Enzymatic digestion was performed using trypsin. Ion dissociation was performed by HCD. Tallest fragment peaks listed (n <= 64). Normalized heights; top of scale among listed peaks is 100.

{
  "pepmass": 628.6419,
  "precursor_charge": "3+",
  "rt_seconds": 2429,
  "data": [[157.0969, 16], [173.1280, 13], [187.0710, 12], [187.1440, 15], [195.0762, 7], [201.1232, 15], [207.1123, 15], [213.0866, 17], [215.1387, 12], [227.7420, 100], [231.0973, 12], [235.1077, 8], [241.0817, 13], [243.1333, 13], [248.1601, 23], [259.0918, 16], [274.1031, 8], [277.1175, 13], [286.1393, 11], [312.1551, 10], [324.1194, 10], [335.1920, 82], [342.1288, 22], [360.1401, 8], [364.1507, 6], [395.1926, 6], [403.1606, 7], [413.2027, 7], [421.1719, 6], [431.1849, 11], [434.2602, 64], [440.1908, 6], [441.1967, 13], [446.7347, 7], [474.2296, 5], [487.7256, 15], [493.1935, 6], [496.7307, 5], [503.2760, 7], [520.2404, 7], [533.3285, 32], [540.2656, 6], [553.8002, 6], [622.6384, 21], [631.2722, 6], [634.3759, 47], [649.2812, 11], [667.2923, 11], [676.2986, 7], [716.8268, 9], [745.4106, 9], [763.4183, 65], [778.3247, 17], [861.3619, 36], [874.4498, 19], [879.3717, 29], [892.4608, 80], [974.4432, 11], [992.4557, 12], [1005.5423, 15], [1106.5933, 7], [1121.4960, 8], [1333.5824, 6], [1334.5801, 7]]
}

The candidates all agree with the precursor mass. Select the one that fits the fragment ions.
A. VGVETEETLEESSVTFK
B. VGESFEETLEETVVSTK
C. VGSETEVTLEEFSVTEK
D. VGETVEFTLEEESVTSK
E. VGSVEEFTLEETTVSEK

VGESFEETLEETVVSTK, candidate B.

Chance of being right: 99%
Ion assignments: 248.1601: y2, 335.1920: y3, 434.2602: y4, 533.3285: y5, 634.3759: y6, 763.4183: y7, 892.4608: y8, 446.7347: y8 2+, 1005.5423: y9, 503.2760: y9 2+, 1106.5933: y10, 553.8002: y10 2+, 157.0969: b2, 286.1393: b3, 520.2404: b5, 649.2812: b6, 778.3247: b7, 879.3717: b8, 992.4557: b9, 1121.4960: b10, 745.4106: y7-H2O, 874.4498: y8-H2O, 631.2722: b6-H2O, 861.3619: b8-H2O, 974.4432: b9-H2O, 1333.5824: b12-H2O, 622.6384: parent-H2O 3+, 173.1280: int. TV-CO, 187.0710: int. GE, 187.1440: int. TL-CO, 201.1232: int. TV, 207.1123: int. SF-CO, 213.0866: int. ET-H2O, 215.1387: int. TL, 231.0973: int. ET, 235.1077: int. SF, 241.0817: int. EE-H2O, 243.1333: int. LE, 259.0918: int. EE, 274.1031: int. GES, 277.1175: int. FE, 342.1288: int. EET-H2O, 360.1401: int. EET, 364.1507: int. ESF, 421.1719: int. GESF, 493.1935: int. ESFE, 1334.5801: b12-H2O 13C